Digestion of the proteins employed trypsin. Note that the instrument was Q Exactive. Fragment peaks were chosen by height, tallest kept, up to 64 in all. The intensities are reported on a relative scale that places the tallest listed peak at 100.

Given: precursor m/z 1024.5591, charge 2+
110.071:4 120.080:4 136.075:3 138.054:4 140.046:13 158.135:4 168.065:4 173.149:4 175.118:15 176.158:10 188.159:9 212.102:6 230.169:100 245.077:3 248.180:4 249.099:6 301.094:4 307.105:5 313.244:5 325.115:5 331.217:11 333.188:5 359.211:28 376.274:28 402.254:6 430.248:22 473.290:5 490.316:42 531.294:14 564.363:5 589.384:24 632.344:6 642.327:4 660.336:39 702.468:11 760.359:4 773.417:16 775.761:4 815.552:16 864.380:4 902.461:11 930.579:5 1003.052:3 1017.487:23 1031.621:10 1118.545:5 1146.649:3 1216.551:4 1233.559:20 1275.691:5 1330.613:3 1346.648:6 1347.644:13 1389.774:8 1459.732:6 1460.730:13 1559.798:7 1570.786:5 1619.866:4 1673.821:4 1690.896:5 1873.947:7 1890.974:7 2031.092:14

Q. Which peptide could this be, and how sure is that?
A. (tmt)-EATEIEDTDLLVNK(tmt) (confident, 99%)

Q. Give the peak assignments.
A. y1 at 376.274, y2 at 490.316, y3 at 589.384, y4 at 702.468, y5 at 815.552, y6 at 930.579, y7 at 1031.621, y8 at 1146.649, y9 at 1275.691, b1 at 359.211, b2 at 430.248, b3 at 531.294, b4 at 660.336, b5 at 773.417, b6 at 902.461, b7 at 1017.487, b8 at 1118.545, b9 at 1233.559, b10 at 1346.648, b11 at 1459.732, y2-NH3 at 473.290, b4-H2O at 642.327, a1 at 331.217, a2 at 402.254, a4 at 632.344, int(ED) at 245.077, cleaved tag at 230.169

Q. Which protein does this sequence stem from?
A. ODAD1 central coiled coil region domain-containing protein (NEMVEDRAFT_v1g166693, A7S5J1), residues 307 to 320.

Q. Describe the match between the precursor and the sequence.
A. Calculated m/z: 1024.5618; error: -2.6 ppm.

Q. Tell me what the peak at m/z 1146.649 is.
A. That's y8 at m/z 1146.649, in other words the last 8 residues (DTDLLVNK), charge 1+.